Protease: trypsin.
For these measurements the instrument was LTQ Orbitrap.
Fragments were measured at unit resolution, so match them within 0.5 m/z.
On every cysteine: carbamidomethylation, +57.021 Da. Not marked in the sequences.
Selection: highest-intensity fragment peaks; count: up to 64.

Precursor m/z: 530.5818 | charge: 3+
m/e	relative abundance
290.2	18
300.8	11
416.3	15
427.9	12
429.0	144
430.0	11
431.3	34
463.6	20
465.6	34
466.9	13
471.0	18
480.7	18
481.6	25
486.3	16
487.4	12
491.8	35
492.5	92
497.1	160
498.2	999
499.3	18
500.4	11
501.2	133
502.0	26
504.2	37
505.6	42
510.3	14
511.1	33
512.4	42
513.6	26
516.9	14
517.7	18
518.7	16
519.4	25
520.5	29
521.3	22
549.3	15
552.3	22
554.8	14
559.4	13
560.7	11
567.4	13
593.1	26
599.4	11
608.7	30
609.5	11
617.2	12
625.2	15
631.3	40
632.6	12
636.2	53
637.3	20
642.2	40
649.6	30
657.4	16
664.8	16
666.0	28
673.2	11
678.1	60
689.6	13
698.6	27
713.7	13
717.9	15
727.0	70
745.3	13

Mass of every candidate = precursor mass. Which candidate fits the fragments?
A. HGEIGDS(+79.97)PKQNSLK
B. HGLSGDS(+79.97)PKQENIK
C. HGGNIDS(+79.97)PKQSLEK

Pick B, HGLSGDS(+79.97)PKQENIK. In terms of matched b and y ions, the counts are 5 for A, 11 for B and 4 for C.

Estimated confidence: 98%
What each peak is:
| m/z | ion |
|---|---|
| 429.0 | y7++ |
| 431.3 | b9-H3PO4++ |
| 498.2 | precursor-H3PO4+++ |
| 512.4 | y8++ |
| 608.7 | b11++ |
| 631.3 | y5 |
| 636.2 | b7-H3PO4 |
| 637.3 | b7-H3PO4 isotope |
| 649.6 | y12-H3PO4++ |
| 678.1 | y13-H3PO4++ |
| 727.0 | y13++ |